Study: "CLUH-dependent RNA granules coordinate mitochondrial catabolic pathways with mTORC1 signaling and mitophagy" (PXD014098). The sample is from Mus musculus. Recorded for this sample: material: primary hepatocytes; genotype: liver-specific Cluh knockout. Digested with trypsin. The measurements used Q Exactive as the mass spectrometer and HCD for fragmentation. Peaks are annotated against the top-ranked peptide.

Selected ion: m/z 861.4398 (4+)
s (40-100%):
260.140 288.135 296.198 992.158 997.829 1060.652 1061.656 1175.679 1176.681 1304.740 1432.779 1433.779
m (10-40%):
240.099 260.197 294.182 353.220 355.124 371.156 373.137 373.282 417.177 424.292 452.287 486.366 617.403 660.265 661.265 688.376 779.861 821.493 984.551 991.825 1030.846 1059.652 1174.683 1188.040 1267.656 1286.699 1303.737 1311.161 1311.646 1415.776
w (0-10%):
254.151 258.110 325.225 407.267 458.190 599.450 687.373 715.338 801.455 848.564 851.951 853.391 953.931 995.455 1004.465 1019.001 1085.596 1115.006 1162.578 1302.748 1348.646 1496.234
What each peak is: 294.182: y2 +FK, 407.267: y3 +I, 617.403: y5 +PI, 821.493: y7 +GF, 984.551: y8 +Y, 1085.596: y9 +T, 1019.001: y17++, 1162.578: y20++ +SSL, 1267.656: y22++ +PI, 1311.161: y23++ +S, 1496.234: y27++, 997.829: y27+++, 1030.846: y28+++ +V, 254.151: b3 +GVP, 353.220: b4 +V, 452.287: b5 +V, 1311.646: b25++, 325.225: a4, 424.292: a5, 296.198: internal VPV, 371.156: internal PGTD, 458.190: internal PGTDS
Possible identities:
* GVPVVPGTDSPISSLHEAHEFSNTYGFPIIFK: probable
PTMs: none; Chemical formula: C160H236N38O47; Calculated mass: 3441.7245 Da; Share of listed intensity explained: 27%; Backbone bonds with an ion: 13 of 31; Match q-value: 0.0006; Protein match: Pyruvate carboxylase (Pcx, Q3T9S7); Precursor neutral mass: 3441.730 Da; Specificity: one end was not made by the enzyme